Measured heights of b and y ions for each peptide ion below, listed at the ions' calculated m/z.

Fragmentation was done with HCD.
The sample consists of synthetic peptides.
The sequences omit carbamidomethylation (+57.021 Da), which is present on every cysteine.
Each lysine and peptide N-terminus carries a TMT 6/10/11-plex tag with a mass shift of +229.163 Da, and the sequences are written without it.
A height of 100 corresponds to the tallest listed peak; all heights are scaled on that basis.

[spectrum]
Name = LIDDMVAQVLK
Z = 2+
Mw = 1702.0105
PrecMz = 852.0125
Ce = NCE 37
Mass,RelativeIntensity,annotation
686.392,100,b4
376.276,78,y1
343.254,75,b1
571.365,59,b3
489.360,58,y2
817.433,56,b5
787.524,48,y5
916.501,45,b6
1115.597,39,b8
987.538,34,b7
588.428,32,y3
456.338,31,b2
1017.633,26,y7
716.487,25,y4
1214.665,21,b9
1132.660,19,y8
886.592,15,y6
1247.687,15,y9
1360.771,13,y10
1327.749,10,b10

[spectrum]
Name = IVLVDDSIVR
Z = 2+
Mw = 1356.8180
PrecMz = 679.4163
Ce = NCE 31
Mass,RelativeIntensity,annotation
474.303,100,y4
884.529,69,b6
589.330,65,y5
1015.578,58,y9
343.254,54,b1
769.502,54,b5
175.119,39,y1
442.323,36,b2
916.510,27,y8
971.561,24,b7
555.407,23,b3
654.475,18,b4
803.426,16,y7
1084.645,15,b8
1183.714,15,b9
704.357,11,y6
274.187,3,y2

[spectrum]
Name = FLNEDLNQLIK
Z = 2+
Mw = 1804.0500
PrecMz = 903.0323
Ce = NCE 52
Mass,RelativeIntensity,annotation
377.239,100,b1
376.276,32,y1
848.435,28,b5
490.323,23,b2
604.366,18,b3
489.360,9,y2
733.408,8,b4
602.444,3,y3
961.519,2,b6
1075.562,2,b7

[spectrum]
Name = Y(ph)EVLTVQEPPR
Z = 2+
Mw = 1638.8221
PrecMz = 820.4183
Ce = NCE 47
Mass,RelativeIntensity,annotation
369.224,100,y3
175.119,81,y1
602.242,70,b2
701.311,48,b3
473.200,38,b1
814.395,23,b4
272.172,22,y2
915.443,7,b5
498.267,4,y4
626.326,4,y5
725.394,4,y6
826.442,4,y7
939.526,3,y8
1038.594,3,y9
1014.511,2,b6
1142.570,1,b7
1167.637,1,y10

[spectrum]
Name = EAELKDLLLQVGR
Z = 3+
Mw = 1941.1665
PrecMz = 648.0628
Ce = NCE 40
Mass,RelativeIntensity,annotation
572.834,100,b6^2
685.918,62,b8^2
629.376,56,b7^2
798.520,56,y7
175.119,29,y1
559.292,27,b3
742.460,26,b9^2
792.488,25,y12^2
359.213,24,b1
572.352,21,y5
331.209,20,y3
806.490,18,b10^2
685.436,17,y6
913.547,15,y8
692.448,14,y10^2
430.250,12,b2
672.377,12,b4
232.140,9,y2
459.267,9,y4
515.321,8,b5^2
635.906,5,y9^2
756.969,5,y11^2
1144.661,2,b6
1270.804,2,y9
856.024,1,b11^2
1370.830,1,b8

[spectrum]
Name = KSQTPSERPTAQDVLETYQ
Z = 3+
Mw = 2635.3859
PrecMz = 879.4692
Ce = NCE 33
Mass,RelativeIntensity,annotation
943.013,100,b13^2
1113.610,86,b16^2
147.076,75,y1
992.547,60,b14^2
310.140,58,y2
1049.089,49,b15^2
1164.134,44,b17^2
452.287,15,b4^2
1245.666,11,b18^2
411.187,9,y3
686.901,9,b8^2
821.470,9,b11^2
885.499,9,b12^2
587.428,6,b1
903.566,6,b4
401.763,5,b3^2
785.951,4,b10^2
540.230,3,y4
608.851,3,b7^2
802.519,3,b3
1216.694,3,b7

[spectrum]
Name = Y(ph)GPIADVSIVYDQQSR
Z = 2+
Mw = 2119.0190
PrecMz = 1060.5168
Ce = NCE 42
Mass,RelativeIntensity,annotation
518.268,100,y4
473.200,49,b1
926.422,40,b6
175.119,29,y1
530.221,29,b2
1194.611,24,y10
740.358,23,b4
811.395,14,b5
1095.543,12,y9
262.151,11,y2
796.358,10,y6
390.210,9,y3
633.295,9,y5
895.427,9,y7
627.274,8,b3
1025.491,7,b7
1380.675,6,y12
1647.834,5,y15
1008.511,4,y8
1309.638,4,y11
1112.523,3,b8
1590.812,2,y14
1225.607,1,b9
1324.675,1,b10
1493.759,1,y13

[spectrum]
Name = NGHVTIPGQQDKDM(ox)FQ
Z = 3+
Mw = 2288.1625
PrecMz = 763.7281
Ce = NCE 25
Mass,RelativeIntensity,annotation
719.845,100,y10^2
851.494,50,b6
369.708,38,b5^2
147.076,12,y1
426.250,12,b6^2
1438.683,12,y10